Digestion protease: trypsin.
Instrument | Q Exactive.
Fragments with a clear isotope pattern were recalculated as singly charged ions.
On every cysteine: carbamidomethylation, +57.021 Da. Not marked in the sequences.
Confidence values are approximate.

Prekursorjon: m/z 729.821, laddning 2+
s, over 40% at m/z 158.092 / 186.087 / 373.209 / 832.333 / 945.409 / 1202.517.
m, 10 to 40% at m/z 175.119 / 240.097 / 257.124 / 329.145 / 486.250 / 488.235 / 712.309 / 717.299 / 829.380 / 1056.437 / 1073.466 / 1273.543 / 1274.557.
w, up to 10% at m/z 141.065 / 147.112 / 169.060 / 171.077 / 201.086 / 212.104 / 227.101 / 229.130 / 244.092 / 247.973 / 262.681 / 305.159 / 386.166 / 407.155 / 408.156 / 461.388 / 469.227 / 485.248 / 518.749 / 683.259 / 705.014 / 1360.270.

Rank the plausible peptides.
- NAAEQLDNDDPEK, 0.99

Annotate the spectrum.
y1 = 147.112; y3 = 373.209; y4 = 488.235; y6 = 717.299; y7 = 832.333; y8 = 945.409; y9 = 1073.466; y10 = 1202.517; y11 = 1273.543; b2 = 186.087; b3 = 257.124; b4 = 386.166; y7-NH3^2 = 408.156; y9-NH3 = 1056.437; b2-NH3 = 169.060; b3-NH3 = 240.097; a2 = 158.092; a3 = 229.130; internal AE = 201.086; internal PE = 227.101; internal AEQ = 329.145; y11+i = 1274.557

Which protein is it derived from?
Isobutyryl-CoA dehydrogenase, mitochondrial (acdh-9, Q95YB2), residues 323 to 335.

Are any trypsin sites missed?
There are none.

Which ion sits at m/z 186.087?
The ion b2 accounts for m/z 186.087: the first 2 residues (NA), charge 1+.

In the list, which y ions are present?
y1, y3, y4, y6, y7, y8, y9, y10 and y11.